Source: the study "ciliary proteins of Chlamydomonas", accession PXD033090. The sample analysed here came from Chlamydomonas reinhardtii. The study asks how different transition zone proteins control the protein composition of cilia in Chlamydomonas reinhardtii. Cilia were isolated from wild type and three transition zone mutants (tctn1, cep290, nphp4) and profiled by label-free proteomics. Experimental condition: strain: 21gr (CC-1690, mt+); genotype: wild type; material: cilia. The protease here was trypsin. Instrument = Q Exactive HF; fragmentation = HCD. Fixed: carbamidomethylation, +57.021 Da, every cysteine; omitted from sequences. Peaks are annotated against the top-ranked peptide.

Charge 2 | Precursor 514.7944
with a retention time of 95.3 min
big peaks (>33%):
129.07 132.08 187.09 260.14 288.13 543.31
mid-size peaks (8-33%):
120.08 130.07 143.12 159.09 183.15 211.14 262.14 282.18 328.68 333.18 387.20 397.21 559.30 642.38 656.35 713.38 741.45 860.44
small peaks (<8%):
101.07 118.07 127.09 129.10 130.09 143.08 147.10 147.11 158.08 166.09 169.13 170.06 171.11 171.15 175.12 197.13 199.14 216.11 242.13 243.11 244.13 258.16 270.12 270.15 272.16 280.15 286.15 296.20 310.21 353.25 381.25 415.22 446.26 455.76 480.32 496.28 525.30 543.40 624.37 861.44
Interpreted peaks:
mz,ion
129.10,y1-H2O+
130.09,y1-NH3+
147.11,y1+
159.09,imm(W)
169.13,int. VP-CO
171.15,int. VV-CO
183.15,int. PL-CO
197.13,int. VP
199.14,int. VV
211.14,int. PL
244.13,y2-H2O+
258.16,int. WV-CO
260.14,a2+
262.14,y2+
270.12,b2-H2O+
272.16,y5++
282.18,int. PLA
286.15,int. WV
288.13,b2+
296.20,int. VVP
310.21,int. VPL
333.18,y3+
381.25,int. VPLA
387.20,b3+
397.21,int. PLAD
446.26,y4+
455.76,y8-NH3++
525.30,y5-H2O+
543.31,y5+
624.37,y6-H2O+
642.38,y6+
741.45,y7+
Candidate peptides:
1) TWVVPLADK [99%]
Elemental formula: C49H77N11O13 | Theoretical neutral mass: 1027.5702 Da | Error: +3.9 ppm | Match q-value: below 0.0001 | Neutral mass: 1027.574 Da | Order taken from the database: T1-W2